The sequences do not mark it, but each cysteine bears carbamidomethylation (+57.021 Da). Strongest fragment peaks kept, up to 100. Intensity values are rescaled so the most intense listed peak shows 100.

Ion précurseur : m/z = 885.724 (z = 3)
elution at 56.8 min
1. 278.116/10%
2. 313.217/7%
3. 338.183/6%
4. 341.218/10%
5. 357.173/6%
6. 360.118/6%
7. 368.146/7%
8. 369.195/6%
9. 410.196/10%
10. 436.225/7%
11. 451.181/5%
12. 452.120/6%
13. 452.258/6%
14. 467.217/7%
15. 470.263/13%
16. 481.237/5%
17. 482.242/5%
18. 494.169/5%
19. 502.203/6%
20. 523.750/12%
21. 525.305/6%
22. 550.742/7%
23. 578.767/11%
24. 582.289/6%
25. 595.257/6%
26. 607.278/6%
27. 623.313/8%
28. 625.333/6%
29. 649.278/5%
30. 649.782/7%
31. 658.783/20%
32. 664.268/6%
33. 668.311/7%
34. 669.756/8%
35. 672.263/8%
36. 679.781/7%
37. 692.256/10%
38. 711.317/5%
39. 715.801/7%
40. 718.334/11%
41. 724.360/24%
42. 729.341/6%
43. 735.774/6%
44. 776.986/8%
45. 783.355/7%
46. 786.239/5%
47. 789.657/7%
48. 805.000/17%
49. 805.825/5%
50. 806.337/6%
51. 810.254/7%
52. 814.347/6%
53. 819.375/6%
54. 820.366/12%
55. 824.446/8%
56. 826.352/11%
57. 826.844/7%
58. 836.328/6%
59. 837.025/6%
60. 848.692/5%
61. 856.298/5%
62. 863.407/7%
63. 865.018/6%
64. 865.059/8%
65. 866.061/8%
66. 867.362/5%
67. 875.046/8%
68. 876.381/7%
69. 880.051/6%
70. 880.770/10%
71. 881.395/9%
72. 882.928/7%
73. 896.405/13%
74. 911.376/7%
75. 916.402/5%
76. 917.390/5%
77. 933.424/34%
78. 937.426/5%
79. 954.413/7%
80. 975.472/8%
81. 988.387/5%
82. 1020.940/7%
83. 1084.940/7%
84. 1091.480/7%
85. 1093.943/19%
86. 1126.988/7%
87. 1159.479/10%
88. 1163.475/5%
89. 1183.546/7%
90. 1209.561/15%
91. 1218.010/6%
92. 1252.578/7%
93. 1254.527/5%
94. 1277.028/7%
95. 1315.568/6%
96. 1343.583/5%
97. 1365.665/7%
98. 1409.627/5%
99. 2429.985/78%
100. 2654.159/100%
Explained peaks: 338.183 -> y2, 341.218 -> b3, 410.196 -> y6++, 452.258 -> b4-H2O, 467.217 -> y7++, 470.263 -> b4, 523.750 -> y8++, 718.334 -> y5, 729.341 -> y11++, 819.375 -> y6, 880.051 -> precursor-NH3+++, 916.402 -> y7-NH3, 933.424 -> y7, 954.413 -> y15++, 1084.940 -> y17-NH3++, 1159.479 -> b19++, 1209.561 -> y9
ID: ILNEMM[+15.9949]TYADTM[+15.9949]YINTNEHYR (low, 60%); else ILNEM[+15.9949]MTYADTM[+15.9949]YINTNEHYR (very low, 35%)
The site of the modification is ambiguous.
From protein: Xaa-Pro aminopeptidase (SAMN05444388_109128, A0A1M5S5B0); Residues: 120-140; Species: Flavobacterium johnsoniae; Precursor neutral mass: 2654.150 Da

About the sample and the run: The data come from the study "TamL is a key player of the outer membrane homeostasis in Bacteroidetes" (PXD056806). Sample: Flavobacterium johnsoniae. Recorded for this sample: medium: CYE medium. The digesting enzyme was trypsin. Instrument used: timsTOF Pro.